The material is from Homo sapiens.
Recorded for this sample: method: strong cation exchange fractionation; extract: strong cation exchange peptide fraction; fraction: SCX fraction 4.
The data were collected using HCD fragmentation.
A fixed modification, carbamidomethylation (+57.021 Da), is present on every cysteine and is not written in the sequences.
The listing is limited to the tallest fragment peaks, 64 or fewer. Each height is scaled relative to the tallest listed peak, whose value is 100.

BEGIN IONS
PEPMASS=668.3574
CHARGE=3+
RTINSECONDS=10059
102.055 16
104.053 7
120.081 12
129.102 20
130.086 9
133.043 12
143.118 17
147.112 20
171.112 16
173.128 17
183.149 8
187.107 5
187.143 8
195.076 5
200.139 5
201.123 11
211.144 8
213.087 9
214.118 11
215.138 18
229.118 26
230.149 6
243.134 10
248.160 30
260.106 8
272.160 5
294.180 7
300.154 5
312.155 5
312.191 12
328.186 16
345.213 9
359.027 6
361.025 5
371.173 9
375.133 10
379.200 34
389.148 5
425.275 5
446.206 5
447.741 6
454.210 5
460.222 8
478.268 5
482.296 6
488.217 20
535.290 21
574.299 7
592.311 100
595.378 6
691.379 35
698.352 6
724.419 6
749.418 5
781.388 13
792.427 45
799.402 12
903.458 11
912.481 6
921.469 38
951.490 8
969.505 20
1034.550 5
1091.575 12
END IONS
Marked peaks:
- 147.112: y1 +K
- 248.160: y2 +T
- 379.200: y3 +M
- 478.268: y4 +V
- 535.290: y5 +G
- 592.311: y6 +G
- 691.379: y7 +V
- 792.427: y8 +T
- 921.469: y9 +E
- 1034.550: y10 +I
- 1091.575: y11 +G
- 229.118: b2 +LD
- 328.186: b3 +V
- 488.217: b4 +C
- 698.352: b6 +PL
- 799.402: b7 +T
- 912.481: b8 +L
- 969.505: b9 +G
- 129.102: y1-H2O
- 130.086: y1-NH3
- 230.149: y2-H2O
- 574.299: y6-H2O
- 903.458: y9-H2O
- 749.418: y15-H2O++
- 781.388: b7-H2O
- 951.490: b9-H2O
- 201.123: a2
- 460.222: a4
- 143.118: LG-CO internal
- 171.112: LG internal
- 183.149: PL-CO internal
- 187.143: LT-CO internal
- 211.144: PL internal
- 214.118: VGG internal
- 215.138: LT internal
- 243.134: IE internal
- 260.106: VC internal
- 272.160: TLG internal
- 294.180: PLT-H2O internal
- 300.154: GIE internal
- 312.191: PLT internal
- 371.173: CPL internal
- 375.133: DVC internal
- 425.275: PLTL internal
- 482.296: PLTLG internal
- 595.378: PLTLGI internal
- 102.055: imm E
- 104.053: imm M
- 133.043: imm C(cam)
Best candidate: LDVCPLTLGIETVGGVMTK - 0.99
PTMs: only the fixed ones; Formula: C87H151N21O28S2; Monoisotopic mass: 2002.0479 Da; Error: +1.2 ppm; Share of listed intensity explained: 88%; Cleavages seen: 16 of 18; Precursor neutral mass: 2002.050 Da